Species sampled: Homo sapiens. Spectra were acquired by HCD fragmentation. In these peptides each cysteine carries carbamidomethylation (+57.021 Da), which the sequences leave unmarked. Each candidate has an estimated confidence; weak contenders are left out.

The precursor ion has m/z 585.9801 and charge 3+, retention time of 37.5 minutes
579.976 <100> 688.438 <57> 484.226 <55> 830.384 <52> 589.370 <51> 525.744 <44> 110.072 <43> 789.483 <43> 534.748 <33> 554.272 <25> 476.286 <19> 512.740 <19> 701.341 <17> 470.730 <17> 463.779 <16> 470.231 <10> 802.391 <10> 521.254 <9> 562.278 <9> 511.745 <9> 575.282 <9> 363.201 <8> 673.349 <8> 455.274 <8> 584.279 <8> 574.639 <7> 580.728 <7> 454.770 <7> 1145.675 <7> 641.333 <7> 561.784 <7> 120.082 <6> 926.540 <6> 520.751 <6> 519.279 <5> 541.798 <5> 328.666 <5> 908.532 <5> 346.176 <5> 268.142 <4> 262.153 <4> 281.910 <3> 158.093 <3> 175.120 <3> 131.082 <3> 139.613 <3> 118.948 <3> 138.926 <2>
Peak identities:
- 175.120: y1
- 262.153: y2
- 363.201: y3
- 476.286: y4
- 589.370: y5
- 688.438: y6
- 789.483: y7
- 926.540: y8
- 463.779: y8++
- 268.142: b2
- 554.272: b5
- 701.341: b6
- 830.384: b7
- 484.226: b8++
- 534.748: b9++
- 584.279: b10++
- 158.093: y1-NH3
- 346.176: y3-NH3
- 908.532: y8-H2O
- 454.770: y8-H2O++
- 525.744: b9-H2O++
- 575.282: b10-H2O++
- 673.349: a6
- 802.391: a7
- 579.976: precursor-H2O+++
- 110.072: H immonium
- 120.082: F immonium
- 455.274: y8-H2O++ iso1
Candidates, best first:
  (-17.03)-QRSAQFEHTVLITSR, 0.99
Mods: cyclisation to pyroglutamate on the N-terminus; Elemental formula: C76H122N24O24; Matched intensity: 82%; From protein: Methionine aminopeptidase 1D, mitochondrial (METAP1D, Q6UB28); Position in protein: 309-323; Precursor neutral mass: 1754.918 Da